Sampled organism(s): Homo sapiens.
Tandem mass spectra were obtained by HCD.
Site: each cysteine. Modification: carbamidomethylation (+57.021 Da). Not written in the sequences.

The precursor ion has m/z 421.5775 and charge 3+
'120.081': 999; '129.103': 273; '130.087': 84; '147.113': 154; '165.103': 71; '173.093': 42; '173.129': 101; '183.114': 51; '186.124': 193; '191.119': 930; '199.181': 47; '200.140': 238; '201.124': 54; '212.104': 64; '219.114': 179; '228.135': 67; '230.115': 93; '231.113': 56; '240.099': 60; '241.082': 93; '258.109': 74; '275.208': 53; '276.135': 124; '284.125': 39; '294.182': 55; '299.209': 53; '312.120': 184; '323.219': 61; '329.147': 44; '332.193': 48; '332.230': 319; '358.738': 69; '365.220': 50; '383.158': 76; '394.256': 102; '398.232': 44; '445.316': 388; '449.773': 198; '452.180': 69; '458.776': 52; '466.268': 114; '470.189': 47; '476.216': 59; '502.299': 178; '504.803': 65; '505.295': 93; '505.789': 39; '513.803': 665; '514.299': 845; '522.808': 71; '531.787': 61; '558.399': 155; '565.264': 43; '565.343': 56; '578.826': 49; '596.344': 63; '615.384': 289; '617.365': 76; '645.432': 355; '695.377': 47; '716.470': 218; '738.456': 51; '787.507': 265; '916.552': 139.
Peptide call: AFQEAASLLGKK - 0.99
Elemental formula: C57H95N15O17; Monoisotopic mass: 1261.7030 Da; Error: +6.0 ppm; Intensity explained: 76%; Backbone bonds with an ion: 11 of 11; Protein match: Nuclear autoantigenic sperm protein (NASP, P49321); Protein positions: 65-76; Measured neutral mass: 1261.711 Da
Ions assigned:
imm. F 120.081
a2 191.119
y10-NH3++ 514.299
y10-H2O++ 513.803
y4 445.316
y6 645.432
y3 332.230
y1-H2O 129.103
y8 787.507
y7 716.470
y9-H2O++ 449.773
internal GK 186.124
b2 219.114
y5 558.399
y1 147.113
y9 916.552
internal FQ 276.135
y8++ 394.256
internal SL-CO 173.129
internal AAS 230.115
y1-NH3 130.087
internal QE 258.109
y10++ 522.808
y7++ 358.738
internal AAS-H2O 212.104
y11++ 596.344
y6++ 323.219
internal QE-H2O 240.099
b4 476.216
internal SL 201.124
y2 275.208
internal LGK 299.209
y9++ 458.776
internal SL-H2O 183.114
internal QEA 329.147